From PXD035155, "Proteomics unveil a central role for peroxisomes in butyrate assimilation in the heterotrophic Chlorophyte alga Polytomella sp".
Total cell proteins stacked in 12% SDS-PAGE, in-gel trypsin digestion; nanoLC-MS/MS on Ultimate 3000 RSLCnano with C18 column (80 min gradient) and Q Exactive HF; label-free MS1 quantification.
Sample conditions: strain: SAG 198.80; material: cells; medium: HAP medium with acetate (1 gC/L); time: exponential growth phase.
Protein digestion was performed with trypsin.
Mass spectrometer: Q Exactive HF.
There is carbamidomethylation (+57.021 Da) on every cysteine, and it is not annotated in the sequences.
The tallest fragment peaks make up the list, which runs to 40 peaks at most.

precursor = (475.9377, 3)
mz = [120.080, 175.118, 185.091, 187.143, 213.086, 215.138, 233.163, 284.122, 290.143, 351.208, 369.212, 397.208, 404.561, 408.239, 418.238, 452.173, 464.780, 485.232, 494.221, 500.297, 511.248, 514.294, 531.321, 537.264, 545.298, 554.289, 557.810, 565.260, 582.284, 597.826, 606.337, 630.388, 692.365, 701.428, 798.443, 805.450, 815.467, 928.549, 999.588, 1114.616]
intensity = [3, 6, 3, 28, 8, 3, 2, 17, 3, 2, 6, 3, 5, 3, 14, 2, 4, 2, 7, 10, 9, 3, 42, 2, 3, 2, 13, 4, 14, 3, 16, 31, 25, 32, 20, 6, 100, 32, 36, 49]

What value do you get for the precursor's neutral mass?
1424.791 Da; that is (m/z − 1.00728) times 3.

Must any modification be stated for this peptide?
None.

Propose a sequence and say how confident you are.
* TLPDALNAVLKDR [0.99]

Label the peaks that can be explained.
- y_1, 175.118
- internal-PD-28, 185.091
- a_2, 187.143
- internal-PD, 213.086
- b_2, 215.138
- internal-PDA, 284.122
- y_2, 290.143
- internal-LPDA, 397.208
- y_11^3, 404.561
- y_7^2, 408.239
- y_3, 418.238
- y_8^2, 464.780
- y_9^2, 500.297
- internal-PDALN, 511.248
- y_4-17, 514.294
- y_4, 531.321
- y_10^2, 557.810
- internal-PDALNA, 582.284
- y_11-17^2, 597.826
- y_11^2, 606.337
- y_5, 630.388
- y_6, 701.428
- y_7-17, 798.443
- y_7, 815.467
- y_8, 928.549
- y_9, 999.588
- y_10, 1114.616